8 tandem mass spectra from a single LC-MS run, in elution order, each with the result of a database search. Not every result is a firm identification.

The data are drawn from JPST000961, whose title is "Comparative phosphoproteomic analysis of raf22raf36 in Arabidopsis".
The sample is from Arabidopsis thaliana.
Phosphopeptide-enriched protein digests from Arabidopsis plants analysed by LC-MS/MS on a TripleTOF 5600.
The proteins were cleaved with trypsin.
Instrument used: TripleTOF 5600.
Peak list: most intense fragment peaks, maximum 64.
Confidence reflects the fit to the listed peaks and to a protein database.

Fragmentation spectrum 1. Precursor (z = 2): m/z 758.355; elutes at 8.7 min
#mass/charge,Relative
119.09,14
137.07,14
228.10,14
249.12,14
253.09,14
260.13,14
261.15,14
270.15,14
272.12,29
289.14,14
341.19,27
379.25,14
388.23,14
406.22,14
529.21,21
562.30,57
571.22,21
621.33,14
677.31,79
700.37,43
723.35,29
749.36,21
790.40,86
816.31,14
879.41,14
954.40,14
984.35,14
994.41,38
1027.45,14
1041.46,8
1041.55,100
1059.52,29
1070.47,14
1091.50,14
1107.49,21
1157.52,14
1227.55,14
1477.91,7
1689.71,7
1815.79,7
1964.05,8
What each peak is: {"228.10": "b3-H2O+", "341.19": "b4-H2O+", "388.23": "y3+", "562.30": "y5+", "677.31": "y6+", "749.36": "precursor-H2O++", "790.40": "y7+", "954.40": "b9+", "1041.46": "b10+", "1059.52": "y10-H3PO4+", "1070.47": "y9+", "1157.52": "y10+", "1227.55": "b12+"}
Likeliest peptide: ASSISS[+79.9663]LLDSSVNR (more likely than not); or ASSIS[+79.9663]SLLDSSVNR (less likely)
Precursor neutral mass: 1514.695 Da

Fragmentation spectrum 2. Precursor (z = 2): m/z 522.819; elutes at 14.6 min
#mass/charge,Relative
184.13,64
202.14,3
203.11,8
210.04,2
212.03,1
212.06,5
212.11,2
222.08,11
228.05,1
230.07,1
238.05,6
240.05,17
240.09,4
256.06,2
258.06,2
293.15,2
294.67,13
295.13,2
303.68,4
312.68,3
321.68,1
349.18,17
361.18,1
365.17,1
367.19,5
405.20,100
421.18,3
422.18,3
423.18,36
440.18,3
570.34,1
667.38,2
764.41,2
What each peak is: {"294.67": "b5-NH3++"}
Likeliest peptide: YKLISHKR (about even)
Precursor neutral mass: 1043.623 Da

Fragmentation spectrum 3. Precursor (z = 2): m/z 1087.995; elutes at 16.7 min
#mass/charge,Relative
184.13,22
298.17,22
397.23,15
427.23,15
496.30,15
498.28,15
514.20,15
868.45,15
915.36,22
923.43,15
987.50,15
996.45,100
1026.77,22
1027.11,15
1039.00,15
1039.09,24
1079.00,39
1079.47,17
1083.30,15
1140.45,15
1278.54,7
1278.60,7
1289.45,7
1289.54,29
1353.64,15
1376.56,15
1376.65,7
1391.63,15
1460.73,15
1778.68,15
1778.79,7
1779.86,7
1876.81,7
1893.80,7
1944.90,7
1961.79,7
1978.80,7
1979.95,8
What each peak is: {"298.17": "b3+", "496.30": "b5+", "514.20": "y4+", "868.45": "b9-H2O+", "915.36": "y8+", "1039.00": "precursor-H3PO4++", "1079.00": "precursor-H2O++", "1079.47": "precursor-NH3++", "1278.60": "y13-H3PO4+", "1289.54": "y12+", "1376.56": "y13+", "1460.73": "b15+", "1778.68": "y17+", "1779.86": "y18-H3PO4+", "1961.79": "y19-NH3+", "1978.80": "y19+"}
Likeliest peptide: VPTVVESSSSSTVEASNS[+79.9663]AEK (about even); or VPTVVESSSSSTVEAS[+79.9663]NSAEK (less likely)
Precursor neutral mass: 2173.975 Da

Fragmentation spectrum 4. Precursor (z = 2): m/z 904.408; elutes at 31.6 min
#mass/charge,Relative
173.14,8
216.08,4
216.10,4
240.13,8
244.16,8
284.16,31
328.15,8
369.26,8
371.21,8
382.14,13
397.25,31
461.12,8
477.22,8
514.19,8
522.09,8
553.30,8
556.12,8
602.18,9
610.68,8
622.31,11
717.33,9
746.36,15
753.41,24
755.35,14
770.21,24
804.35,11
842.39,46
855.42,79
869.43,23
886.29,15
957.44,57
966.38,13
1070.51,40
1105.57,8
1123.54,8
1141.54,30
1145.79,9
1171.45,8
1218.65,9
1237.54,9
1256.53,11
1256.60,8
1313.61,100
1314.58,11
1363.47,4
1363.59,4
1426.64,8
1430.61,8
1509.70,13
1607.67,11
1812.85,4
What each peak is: {"284.16": "b3-H3PO4+", "382.14": "b3+", "397.25": "b4-H3PO4+", "477.22": "b4-H2O+", "753.41": "b8-H3PO4+", "755.35": "y15-H3PO4++", "804.35": "y15++", "842.39": "y8+", "855.42": "precursor-H3PO4++", "957.44": "y9+", "1070.51": "y10+", "1123.54": "y11-H2O+", "1141.54": "y11+", "1256.60": "y12+", "1313.61": "y13+", "1426.64": "y14+", "1509.70": "y15-H3PO4+", "1607.67": "y15+"}
Likeliest peptide: TVT[+79.9663]IGDAIDGGEFSFAK (more likely than not); or T[+79.9663]VTIGDAIDGGEFSFAK (less likely)
Precursor neutral mass: 1806.801 Da

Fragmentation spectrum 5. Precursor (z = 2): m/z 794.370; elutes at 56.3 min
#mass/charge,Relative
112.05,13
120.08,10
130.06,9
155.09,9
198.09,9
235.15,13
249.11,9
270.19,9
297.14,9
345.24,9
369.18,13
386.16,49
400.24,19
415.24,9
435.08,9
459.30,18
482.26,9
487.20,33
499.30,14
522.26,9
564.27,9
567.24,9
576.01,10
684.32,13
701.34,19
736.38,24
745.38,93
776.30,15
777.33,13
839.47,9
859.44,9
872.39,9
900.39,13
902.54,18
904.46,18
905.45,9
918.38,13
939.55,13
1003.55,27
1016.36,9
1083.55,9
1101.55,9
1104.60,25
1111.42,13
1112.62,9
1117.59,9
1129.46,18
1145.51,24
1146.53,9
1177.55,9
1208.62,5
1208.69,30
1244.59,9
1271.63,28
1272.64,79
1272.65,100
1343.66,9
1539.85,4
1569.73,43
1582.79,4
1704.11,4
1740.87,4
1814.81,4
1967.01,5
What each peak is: {"120.08": "F immonium", "345.24": "y3+", "386.16": "b3+", "459.30": "y4+", "487.20": "b4+", "745.38": "precursor-H3PO4++", "902.54": "y9-H3PO4+", "918.38": "b9-H3PO4+", "1003.55": "y10-H3PO4+", "1016.36": "b9+", "1083.55": "y10-H2O+", "1101.55": "y10+", "1104.60": "y11-H3PO4+", "1111.42": "b10-H2O+", "1129.46": "b10+", "1145.51": "b11-H3PO4+", "1146.53": "b11-H3PO4+ M+1", "1244.59": "b12-H3PO4+", "1343.66": "b13-H3PO4+"}
Likeliest peptide: [-17.0265]-QHHTTGS[+79.9663]GFINVVK (highly likely); or [-17.0265]-QHHTT[+79.9663]GSGFINVVK (less likely)
Share of listed intensity explained: 37%; Bonds covered: 5 of 13; Precursor neutral mass: 1586.725 Da

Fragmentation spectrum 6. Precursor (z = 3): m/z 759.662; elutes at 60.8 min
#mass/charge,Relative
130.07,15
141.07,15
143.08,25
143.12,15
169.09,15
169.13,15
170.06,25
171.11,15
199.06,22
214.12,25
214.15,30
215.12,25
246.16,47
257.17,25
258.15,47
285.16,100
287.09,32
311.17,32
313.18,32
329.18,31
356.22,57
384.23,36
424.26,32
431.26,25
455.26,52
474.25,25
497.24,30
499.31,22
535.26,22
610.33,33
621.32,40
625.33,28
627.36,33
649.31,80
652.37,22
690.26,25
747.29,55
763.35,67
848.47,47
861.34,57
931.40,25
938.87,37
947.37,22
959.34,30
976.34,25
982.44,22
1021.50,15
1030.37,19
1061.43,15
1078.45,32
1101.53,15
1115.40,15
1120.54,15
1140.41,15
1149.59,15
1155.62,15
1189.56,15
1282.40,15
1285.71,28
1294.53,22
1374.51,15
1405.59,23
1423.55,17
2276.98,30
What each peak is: {"143.08": "b2+", "143.12": "int AV-CO", "171.11": "int AV", "214.12": "b3+", "246.16": "y2+", "258.15": "int VAS", "285.16": "b4+", "313.18": "int AAAV", "329.18": "int AVAS", "384.23": "b5+", "455.26": "b6+", "535.26": "y5-H3PO4+", "625.33": "b8-H2O+", "649.31": "y7-H3PO4+", "690.26": "y6+", "747.29": "y7+", "763.35": "y8-H3PO4+", "861.34": "y8+", "938.87": "y18-NH3++", "947.37": "y18++", "959.34": "y9-NH3+", "976.34": "y9+", "1030.37": "y10-NH3+", "1078.45": "y11-H3PO4+", "1101.53": "b12+", "1294.53": "y13-H3PO4+", "1374.51": "y13-H2O+", "1423.55": "y14-H3PO4+", "2276.98": "precursor+"}
Likeliest peptide: AAAAVASTLESEEADNGGGYS[+79.9663]AR (almost certain)
Share of listed intensity explained: 55%; Bonds covered: 11 of 22; Precursor neutral mass: 2275.964 Da

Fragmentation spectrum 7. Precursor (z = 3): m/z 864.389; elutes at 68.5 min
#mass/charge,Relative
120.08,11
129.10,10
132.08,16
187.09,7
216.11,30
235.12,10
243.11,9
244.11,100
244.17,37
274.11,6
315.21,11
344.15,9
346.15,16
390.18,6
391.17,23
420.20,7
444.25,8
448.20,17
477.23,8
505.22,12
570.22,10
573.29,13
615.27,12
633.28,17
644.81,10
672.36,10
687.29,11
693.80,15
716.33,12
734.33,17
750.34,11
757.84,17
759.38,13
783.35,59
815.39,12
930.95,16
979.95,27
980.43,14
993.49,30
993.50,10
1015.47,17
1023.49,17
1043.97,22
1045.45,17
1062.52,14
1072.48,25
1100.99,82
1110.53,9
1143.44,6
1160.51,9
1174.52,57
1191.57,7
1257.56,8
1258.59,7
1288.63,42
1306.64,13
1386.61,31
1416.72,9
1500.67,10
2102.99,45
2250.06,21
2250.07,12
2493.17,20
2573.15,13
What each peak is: {"120.08": "F immonium", "129.10": "y1-H2O+", "216.11": "a2+", "235.12": "int PH", "243.11": "int GGGA", "244.11": "b2+", "244.17": "y2+", "315.21": "y3+", "344.15": "int DEV", "391.17": "b3+", "420.20": "a4+", "444.25": "y4+", "448.20": "b4+", "477.23": "a5+", "505.22": "b5+", "573.29": "y5+", "615.27": "b7-H2O+", "633.28": "b7+", "644.81": "y12-H3PO4++", "672.36": "y6+", "693.80": "y12++", "716.33": "b14++", "734.33": "b8+", "757.84": "y13++", "759.38": "y7+", "783.35": "y22+++", "930.95": "y17-H3PO4++", "979.95": "y17++", "980.43": "y17++ M+1", "993.50": "y9+", "1015.47": "y18++", "1023.49": "y20-H3PO4++", "1043.97": "y19++", "1062.52": "y10-H3PO4+", "1072.48": "y20++", "1100.99": "y21++", "1160.51": "y10+", "1174.52": "b22++", "1191.57": "y11-H3PO4+", "1258.59": "y23-H2O++", "1288.63": "y12-H3PO4+", "1386.61": "y12+", "1416.72": "y13-H3PO4+", "1500.67": "b15-H3PO4+", "2102.99": "y21-H3PO4+", "2250.06": "b22-H3PO4+", "2250.07": "y22-H3PO4+"}
Likeliest peptide: GWFGGGATDEVKPES[+79.9663]PHSVEEAPK (almost certain)
Share of listed intensity explained: 82%; Bonds covered: 17 of 23; Precursor neutral mass: 2590.145 Da

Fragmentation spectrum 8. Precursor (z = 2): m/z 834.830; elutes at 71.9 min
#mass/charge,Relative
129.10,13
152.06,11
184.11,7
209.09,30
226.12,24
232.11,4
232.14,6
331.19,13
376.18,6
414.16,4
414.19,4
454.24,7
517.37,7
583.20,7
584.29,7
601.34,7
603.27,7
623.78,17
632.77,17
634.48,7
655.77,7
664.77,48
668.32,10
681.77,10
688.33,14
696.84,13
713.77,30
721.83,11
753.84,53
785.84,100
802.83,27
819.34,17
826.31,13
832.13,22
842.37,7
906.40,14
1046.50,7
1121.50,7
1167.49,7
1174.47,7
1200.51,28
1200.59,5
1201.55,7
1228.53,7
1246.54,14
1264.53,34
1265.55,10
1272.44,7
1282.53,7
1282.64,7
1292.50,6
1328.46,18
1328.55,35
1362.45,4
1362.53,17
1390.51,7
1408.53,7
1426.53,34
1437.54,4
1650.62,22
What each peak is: {"226.12": "b2-NH3+", "232.14": "y2+", "376.18": "y4+", "454.24": "b5+", "584.29": "b6-NH3+", "664.77": "y14-H3PO4++", "688.33": "b7+", "713.77": "y14++", "785.84": "precursor-H3PO4++", "802.83": "precursor-CH4SO++", "826.31": "precursor-NH3++", "1174.47": "y12-H3PO4+", "1272.44": "y12+", "1328.55": "y14-H3PO4+", "1362.53": "y14-CH4SO+", "1408.53": "y14-H2O+", "1426.53": "y14+", "1437.54": "b14+"}
Likeliest peptide: NKPGGFSS[+79.9663]M[+15.9949]GSM[+15.9949]GSGR (less likely); or NKPGGFSSM[+15.9949]GS[+79.9663]M[+15.9949]GSGR (less likely); or NKPGGFS[+79.9663]SM[+15.9949]GSM[+15.9949]GSGR (less likely); or NKPGGFSSM[+15.9949]GSM[+15.9949]GS[+79.9663]GR (less likely)
Precursor neutral mass: 1667.645 Da